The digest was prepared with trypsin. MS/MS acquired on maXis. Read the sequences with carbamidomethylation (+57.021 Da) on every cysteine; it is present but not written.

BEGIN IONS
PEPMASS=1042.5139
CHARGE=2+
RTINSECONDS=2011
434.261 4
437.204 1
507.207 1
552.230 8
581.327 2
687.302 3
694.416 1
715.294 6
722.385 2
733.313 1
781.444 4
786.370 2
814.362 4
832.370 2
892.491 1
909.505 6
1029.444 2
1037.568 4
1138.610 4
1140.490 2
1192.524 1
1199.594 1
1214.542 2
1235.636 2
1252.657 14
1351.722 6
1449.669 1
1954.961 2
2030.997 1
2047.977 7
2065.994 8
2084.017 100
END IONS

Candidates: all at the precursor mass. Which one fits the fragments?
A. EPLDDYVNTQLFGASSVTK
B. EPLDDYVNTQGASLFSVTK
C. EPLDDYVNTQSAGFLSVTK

Option B. Ion matches (b and y): 9 for A, 12 for B and 10 for C.

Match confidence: almost certain
Interpreted peaks:
434.26  y_4
581.33  y_5 +F
694.42  y_6 +L
781.44  y_7 +S
909.51  y_9 +GA
1037.57  y_10 +Q
1138.61  y_11 +T
1252.66  y_12 +N
1351.72  y_13 +V
1954.96  y_18
733.31  b_6
832.37  b_7 +V
892.49  y_9-NH3
1235.64  y_12-NH3
437.20  b_4-H2O
552.23  b_5-H2O
715.29  b_6-H2O
814.36  b_7-H2O
1029.44  b_9-H2O
1214.54  b_11-H2O
2084.02  parent
507.21  internal-LDDY